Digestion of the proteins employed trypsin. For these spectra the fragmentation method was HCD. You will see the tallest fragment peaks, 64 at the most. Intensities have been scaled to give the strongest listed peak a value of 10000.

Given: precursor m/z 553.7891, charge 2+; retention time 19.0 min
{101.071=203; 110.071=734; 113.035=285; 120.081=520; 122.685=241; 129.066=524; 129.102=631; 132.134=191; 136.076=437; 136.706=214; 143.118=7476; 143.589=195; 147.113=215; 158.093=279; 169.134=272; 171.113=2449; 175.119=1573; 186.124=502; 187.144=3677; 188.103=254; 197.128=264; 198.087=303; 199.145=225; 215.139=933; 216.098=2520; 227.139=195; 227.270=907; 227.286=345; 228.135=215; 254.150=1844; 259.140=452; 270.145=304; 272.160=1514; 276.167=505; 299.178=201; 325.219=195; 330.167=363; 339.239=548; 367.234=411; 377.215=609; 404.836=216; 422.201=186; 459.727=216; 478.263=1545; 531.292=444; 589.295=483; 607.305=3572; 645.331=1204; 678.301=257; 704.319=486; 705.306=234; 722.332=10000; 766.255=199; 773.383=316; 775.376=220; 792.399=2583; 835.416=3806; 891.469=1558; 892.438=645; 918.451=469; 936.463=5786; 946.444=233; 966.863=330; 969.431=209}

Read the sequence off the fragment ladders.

With m/z 553.7891 and charge 2+, the precursor has a neutral mass of 1105.564 Da.

The y series is read from the C-terminus and starts from water plus a proton (19.018):
y1 175.119: +156.101 = R
y2 276.167: +101.048 = T
y3 377.215: +101.048 = T
y4 478.263: +101.048 = T
y5 607.305: +129.042 = E
y6 722.332: +115.027 = D
y7 835.416: +113.084 = L/I
y8 936.463: +101.047 = T
Beyond the last y ion, up to the whole peptide (MH+): 170.11 = a gap that fits A + V, or G + L/I (order open)

The b series is read from the N-terminus and starts from a proton (1.007):
b2 171.113: +170.106 = a gap that fits A + V, or G + L/I (order open)
b3 272.160: +101.047 = T

These singly charged ions give only part of the sequence: [170.106 Da]TLDETTTR. Each L may be isoleucine.

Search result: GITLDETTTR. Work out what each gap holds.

GI weighs 170.106, for the gap of 170.106.
Total: 1105.562 Da calculated, 1105.564 Da from the precursor.

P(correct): 99%
Assigned peaks: 175.119 is y1; 276.167 is y2; 377.215 is y3; 478.263 is y4; 607.305 is y5; 722.332 is y6; 835.416 is y7; 936.463 is y8; 171.113 is b2; 272.160 is b3; 158.093 is y1-NH3; 259.140 is y2-NH3; 589.295 is y5-H2O; 704.319 is y6-H2O; 705.306 is y6-NH3; 918.451 is y8-H2O; 459.727 is y8-H2O(2+); 254.150 is b3-H2O; 367.234 is b4-H2O; 143.118 is a2; 187.144 is int IT-CO; 197.128 is int IT-H2O; 215.139 is int IT; 330.167 is int TLD